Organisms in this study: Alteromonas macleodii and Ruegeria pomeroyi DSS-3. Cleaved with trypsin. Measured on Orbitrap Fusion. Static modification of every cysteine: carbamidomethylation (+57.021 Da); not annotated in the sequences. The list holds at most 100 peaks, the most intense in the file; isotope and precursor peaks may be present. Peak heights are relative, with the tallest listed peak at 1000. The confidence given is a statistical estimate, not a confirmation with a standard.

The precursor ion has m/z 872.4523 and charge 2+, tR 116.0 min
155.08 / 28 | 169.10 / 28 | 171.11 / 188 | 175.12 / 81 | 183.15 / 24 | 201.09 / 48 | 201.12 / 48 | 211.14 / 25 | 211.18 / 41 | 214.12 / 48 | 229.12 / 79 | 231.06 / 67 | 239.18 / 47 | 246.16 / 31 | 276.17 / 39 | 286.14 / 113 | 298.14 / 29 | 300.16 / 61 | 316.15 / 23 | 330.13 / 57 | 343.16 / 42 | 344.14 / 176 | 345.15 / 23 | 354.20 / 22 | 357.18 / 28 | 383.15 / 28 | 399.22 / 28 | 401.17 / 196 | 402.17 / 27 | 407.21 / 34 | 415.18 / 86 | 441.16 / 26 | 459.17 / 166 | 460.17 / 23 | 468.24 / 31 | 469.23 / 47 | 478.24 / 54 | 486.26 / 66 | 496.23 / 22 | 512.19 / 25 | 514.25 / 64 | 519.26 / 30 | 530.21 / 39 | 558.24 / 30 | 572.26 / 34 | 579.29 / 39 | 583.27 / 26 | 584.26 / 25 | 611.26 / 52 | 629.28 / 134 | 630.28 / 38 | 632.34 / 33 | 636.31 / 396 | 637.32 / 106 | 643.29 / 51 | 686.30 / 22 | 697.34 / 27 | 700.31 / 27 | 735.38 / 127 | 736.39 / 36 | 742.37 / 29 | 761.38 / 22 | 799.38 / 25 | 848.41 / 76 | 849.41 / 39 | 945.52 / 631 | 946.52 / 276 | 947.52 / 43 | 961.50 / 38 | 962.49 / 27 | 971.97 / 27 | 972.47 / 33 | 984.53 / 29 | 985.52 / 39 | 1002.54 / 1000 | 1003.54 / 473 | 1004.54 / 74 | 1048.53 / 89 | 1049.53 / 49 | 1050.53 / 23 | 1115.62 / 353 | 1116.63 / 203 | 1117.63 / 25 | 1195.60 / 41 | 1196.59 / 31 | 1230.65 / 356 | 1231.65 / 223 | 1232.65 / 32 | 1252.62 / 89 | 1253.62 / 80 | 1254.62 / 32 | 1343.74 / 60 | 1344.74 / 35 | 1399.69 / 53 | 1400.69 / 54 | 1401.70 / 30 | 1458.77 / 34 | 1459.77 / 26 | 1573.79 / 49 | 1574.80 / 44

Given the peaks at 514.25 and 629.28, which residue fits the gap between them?
Between the peaks lies a gap of 115.03, matching aspartate (D), for which the residue mass is 115.03.

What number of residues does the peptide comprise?
The peptide has 17 residues.

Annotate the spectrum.
175.12 y1+
276.17 y2+
407.21 y3+
478.24 y4+
579.29 y5+
636.31 y6+
735.38 y7+
945.52 y9+
1002.54 y10+
1115.62 y11+
1230.65 y12+
1343.74 y13+
1458.77 y14+
1573.79 y15+
171.11 b2+
286.14 b3+
401.17 b4+
514.25 b5+
629.28 b6+
742.37 b7+
799.38 b8+
984.53 y10-H2O+
985.52 y10-NH3+
383.15 b4-H2O+
611.26 b6-H2O+
486.26 a5+
155.08 int. GP
183.15 int. PL-CO
201.12 int. DL-CO
211.14 int. PL
229.12 int. DL
231.06 int. DD
330.13 int. VDD
344.14 int. DDL
399.22 int. LDLG
459.17 int. DDLD
345.15 int. DDL 13C
402.17 b4+ 13C
460.17 int. DDLD 13C
630.28 b6+ 13C
637.32 y6+ 13C
736.39 y7+ 13C
946.52 y9+ 13C
947.52 y9+ 13C2
1003.54 y10+ 13C
1004.54 y10+ 13C2
1116.63 y11+ 13C
1117.63 y11+ 13C2
1231.65 y12+ 13C
1232.65 y12+ 13C2
1344.74 y13+ 13C
1459.77 y14+ 13C
1574.80 y15+ 13C

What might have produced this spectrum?
AVDDLDLGPLVGTAMTR
Assignment confidence: 99%
Lower-ranked matches: none found
Looks chimeric with: AAAEFGFSLSELSGEAR (2+), giving b3+ 214.12, y2+ 246.16, b4+ 343.16, y5+ 519.26, y6+ 632.34, y7+ 761.38, y8+ 848.41, y9+ 961.50, y10+ 1048.53, y11+ 1195.60, y12+ 1252.62, y13+ 1399.69